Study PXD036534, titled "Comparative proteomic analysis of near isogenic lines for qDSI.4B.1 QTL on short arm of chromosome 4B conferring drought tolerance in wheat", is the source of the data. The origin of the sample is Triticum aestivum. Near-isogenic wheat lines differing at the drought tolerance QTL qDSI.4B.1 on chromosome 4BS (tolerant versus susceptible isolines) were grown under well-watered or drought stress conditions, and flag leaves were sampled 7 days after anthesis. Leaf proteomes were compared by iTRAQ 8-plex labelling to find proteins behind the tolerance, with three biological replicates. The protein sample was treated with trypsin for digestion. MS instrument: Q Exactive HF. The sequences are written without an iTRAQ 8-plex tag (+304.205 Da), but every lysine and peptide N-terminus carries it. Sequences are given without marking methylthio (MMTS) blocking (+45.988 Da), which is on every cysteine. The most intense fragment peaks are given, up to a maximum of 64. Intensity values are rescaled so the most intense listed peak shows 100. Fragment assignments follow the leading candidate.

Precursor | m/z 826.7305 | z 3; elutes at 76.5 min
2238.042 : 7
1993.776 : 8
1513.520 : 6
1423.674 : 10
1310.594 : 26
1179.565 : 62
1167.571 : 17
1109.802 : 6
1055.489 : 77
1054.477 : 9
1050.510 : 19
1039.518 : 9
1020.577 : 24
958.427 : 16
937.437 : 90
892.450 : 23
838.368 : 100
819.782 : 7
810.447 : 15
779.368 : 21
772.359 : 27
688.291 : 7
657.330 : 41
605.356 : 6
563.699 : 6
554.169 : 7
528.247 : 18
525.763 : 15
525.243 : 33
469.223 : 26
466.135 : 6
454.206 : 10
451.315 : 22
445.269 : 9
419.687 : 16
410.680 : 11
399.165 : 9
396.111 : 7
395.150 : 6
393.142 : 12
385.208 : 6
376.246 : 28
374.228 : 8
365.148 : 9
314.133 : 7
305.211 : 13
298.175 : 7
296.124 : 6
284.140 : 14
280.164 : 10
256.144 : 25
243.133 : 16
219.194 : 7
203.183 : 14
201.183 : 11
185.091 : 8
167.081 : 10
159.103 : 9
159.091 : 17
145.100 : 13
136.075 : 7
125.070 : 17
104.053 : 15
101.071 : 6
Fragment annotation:
ion	m/z
imm. M	104.053
imm. W	159.091
int LE	243.133
int PW-28	256.144
int PW	284.140
int PTD-18	296.124
whole tag	305.211
int PTD	314.133
b1	376.246
int PWD	399.165
y1	451.315
b2	525.243
y6(2+)	528.247
y3	657.330
y4	772.359
b5	838.368
b6	937.437
y5	958.427
b7	1050.510
y6	1055.489
b8	1179.565
b9	1310.594
b10	1423.674
Candidates, best first:
- ACPTDVLEMIPWDGCK | secure, 99%
Precursor mass error: -2.0 ppm
Cleavages seen: 12 of 15
Precursor neutral mass: 2477.170 Da
Order taken from the database: P3-D5, G14-C15